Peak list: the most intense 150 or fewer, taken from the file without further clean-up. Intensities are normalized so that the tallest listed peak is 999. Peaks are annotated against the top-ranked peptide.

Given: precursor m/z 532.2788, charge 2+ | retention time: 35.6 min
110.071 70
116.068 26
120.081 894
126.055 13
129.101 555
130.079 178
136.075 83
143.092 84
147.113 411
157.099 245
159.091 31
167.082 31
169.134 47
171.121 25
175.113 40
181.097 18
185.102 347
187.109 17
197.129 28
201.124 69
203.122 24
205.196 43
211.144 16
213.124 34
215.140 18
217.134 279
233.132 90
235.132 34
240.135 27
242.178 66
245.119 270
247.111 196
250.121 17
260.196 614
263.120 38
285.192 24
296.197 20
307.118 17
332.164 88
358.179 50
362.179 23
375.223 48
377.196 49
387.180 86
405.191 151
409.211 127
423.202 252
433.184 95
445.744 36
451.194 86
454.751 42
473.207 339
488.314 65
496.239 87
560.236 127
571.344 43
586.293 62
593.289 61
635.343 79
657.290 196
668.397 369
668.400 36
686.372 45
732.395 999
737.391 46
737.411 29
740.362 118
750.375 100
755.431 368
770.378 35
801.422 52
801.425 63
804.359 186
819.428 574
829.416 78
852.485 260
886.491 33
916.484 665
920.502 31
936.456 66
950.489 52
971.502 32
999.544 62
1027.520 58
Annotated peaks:
* 147.113 = y1
* 260.196 = y2
* 375.223 = y3
* 635.343 = y5
* 732.395 = y6
* 819.428 = y7
* 916.484 = y8
* 332.164 = b3
* 804.359 = b7
* 129.101 = y1-H2O
* 571.344 = y5-CH4SO
* 668.397 = y6-CH4SO
* 755.431 = y7-CH4SO
* 801.422 = y7-H2O
* 852.485 = y8-CH4SO
* 740.362 = b7-CH4SO
* 217.134 = a2
* 358.179 = internal PM(+15.99)L
* 473.207 = internal PM(+15.99)LD
* 586.293 = internal PM(+15.99)LDI
* 657.290 = internal PSPM(+15.99)LD
* 120.081 = F immonium
Best match: FPSPM(+15.99)LDIK
Match confidence: 99%
Alternatives: n/a
Elemental formula: C49H78N10O14S
Monoisotopic mass: 1062.5420 Da
Share of listed intensity explained: 63%
Cleavages seen: 7 of 8
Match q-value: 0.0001
Order not shown by the fragments: M5-L6

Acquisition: Protease for the digest: trypsin.